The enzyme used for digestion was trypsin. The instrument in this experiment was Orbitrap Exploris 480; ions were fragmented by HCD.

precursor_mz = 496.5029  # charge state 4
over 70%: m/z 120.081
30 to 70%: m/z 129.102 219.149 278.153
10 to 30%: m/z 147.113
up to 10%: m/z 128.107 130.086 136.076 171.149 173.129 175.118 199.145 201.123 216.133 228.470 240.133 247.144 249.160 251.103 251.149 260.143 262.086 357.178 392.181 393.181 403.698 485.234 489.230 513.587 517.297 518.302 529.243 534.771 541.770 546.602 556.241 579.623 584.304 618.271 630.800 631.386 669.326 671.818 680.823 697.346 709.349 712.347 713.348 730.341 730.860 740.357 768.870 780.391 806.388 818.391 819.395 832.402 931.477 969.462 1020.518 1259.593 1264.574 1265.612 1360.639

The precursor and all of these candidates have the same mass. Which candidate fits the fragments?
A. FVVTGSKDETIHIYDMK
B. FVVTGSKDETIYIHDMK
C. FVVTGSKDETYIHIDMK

Result: A, FVVTGSKDETIHIYDMK. Matched b and y ions stand at 15 for A, 13 for B and 11 for C.

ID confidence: 99%
Fragment assignments: y1 (147.11); y2 (278.15); y3 (393.18); y4 (556.24); y5 (669.33); y6 (806.39); y6++ (403.70); y8 (1020.52); y10 (1264.57); y12++ (740.36); y13++ (768.87); y14++ (819.40); y14+++ (546.60); y15+++ (579.62); b2 (247.14); y1-H2O (129.10); y1-NH3 (130.09); y2-H2O (260.14); a2 (219.15); VV-CO internal (171.15); VT-CO internal (173.13); VV internal (199.15); VT internal (201.12); SK internal (216.13); IH internal (251.15); IYD internal (392.18); HIYD internal (529.24); immonium F (120.08); immonium Y (136.08)